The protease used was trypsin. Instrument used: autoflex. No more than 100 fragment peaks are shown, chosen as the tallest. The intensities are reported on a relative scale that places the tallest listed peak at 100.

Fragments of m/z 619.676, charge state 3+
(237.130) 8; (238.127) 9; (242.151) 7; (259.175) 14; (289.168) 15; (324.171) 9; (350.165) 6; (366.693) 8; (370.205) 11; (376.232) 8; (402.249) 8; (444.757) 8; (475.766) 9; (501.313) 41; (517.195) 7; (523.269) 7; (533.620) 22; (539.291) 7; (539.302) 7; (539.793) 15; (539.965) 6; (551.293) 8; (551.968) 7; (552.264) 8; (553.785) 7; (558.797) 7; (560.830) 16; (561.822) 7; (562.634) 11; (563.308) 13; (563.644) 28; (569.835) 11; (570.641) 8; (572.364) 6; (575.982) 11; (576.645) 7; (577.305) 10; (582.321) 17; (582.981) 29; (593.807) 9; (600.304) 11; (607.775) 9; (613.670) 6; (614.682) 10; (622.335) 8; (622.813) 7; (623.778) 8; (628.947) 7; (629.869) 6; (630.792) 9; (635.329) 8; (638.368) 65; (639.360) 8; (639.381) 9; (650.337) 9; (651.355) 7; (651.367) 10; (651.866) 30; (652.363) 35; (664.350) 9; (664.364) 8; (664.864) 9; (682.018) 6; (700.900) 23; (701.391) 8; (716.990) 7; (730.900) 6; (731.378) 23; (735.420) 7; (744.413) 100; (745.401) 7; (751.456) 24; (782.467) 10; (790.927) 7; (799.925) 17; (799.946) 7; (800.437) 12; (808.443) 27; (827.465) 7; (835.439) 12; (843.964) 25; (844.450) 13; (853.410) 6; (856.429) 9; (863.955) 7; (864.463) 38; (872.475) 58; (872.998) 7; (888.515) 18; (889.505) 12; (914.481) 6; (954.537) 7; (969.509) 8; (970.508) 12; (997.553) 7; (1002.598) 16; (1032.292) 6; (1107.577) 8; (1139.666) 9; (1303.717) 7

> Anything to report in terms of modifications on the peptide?
Negative.

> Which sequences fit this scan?
LGAQSVYHLHIHVLGGR (very high, 99%)

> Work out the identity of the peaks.
b3 (242.151); b4 (370.205); y7(2+) (376.232); y4 (402.249); y8(2+) (444.757); y5 (501.313); b6-17 (539.291); b10(2+) (553.785); y10(2+) (569.835); p-18(3+) (613.670); y6 (638.368); y11(2+) (651.367); y12(2+) (700.900); y13-18(2+) (735.420); y13(2+) (744.413); y7 (751.456); y14-17(2+) (799.925); y14(2+) (808.443); y15-17(2+) (835.439); y15(2+) (843.964); b8 (856.429); y16-17(2+) (863.955); y16(2+) (872.475); y8 (888.515); b9 (969.509)

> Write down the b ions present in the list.
b3, b4, b8, b9 and b10.